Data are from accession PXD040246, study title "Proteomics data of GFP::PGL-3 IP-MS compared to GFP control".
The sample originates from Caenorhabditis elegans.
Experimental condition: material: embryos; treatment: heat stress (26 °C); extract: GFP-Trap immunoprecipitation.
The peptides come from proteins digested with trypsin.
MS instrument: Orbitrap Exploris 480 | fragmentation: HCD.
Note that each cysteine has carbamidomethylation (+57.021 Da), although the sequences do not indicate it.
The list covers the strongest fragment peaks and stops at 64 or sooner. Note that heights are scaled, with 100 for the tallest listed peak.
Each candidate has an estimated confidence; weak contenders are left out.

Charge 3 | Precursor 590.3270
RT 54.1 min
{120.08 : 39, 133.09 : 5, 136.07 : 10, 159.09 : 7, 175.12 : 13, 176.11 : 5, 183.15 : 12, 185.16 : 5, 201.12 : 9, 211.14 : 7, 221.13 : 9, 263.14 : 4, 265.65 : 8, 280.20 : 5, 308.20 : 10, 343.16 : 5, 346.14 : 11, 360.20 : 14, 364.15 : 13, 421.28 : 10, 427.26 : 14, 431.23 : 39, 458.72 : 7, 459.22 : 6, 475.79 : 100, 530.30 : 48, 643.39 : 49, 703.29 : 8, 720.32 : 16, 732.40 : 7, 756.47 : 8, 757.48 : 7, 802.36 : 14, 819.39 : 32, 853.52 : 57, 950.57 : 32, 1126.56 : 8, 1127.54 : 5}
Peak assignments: y1 +R = 175.12 | y3 +AN = 360.20 | y4 +A = 431.23 | y5 +V = 530.30 | y5^2 = 265.65 | y6 +L = 643.39 | y7 +I = 756.47 | y8 +P = 853.52 | y8^2 = 427.26 | y9 +P = 950.57 | y9^2 = 475.79 | b3 +FTD = 364.15 | b6 +IEN = 720.32 | b7 +V = 819.39 | b10 +PPI = 1126.56 | b3-18 = 346.14 | b4-18 = 459.22 | b6-17 = 703.29 | b7-17 = 802.36 | a2 = 221.13 | internal PI-28 = 183.15 | internal PI = 211.14 | internal PPI = 308.20 | internal ENV = 343.16 | internal PPIL = 421.28 | Imm-F = 120.08
Possible identities: {"FTDIENVPPILVAANR": "near certain, 99%"}
Mods: none
Error: +4.1 ppm
Bond coverage: 10 of 15
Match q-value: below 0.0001
Taxon: Caenorhabditis elegans
Observed mass: 1767.959 Da
Residues the ladder does not order: F1-D3, I4-N6, A14-N15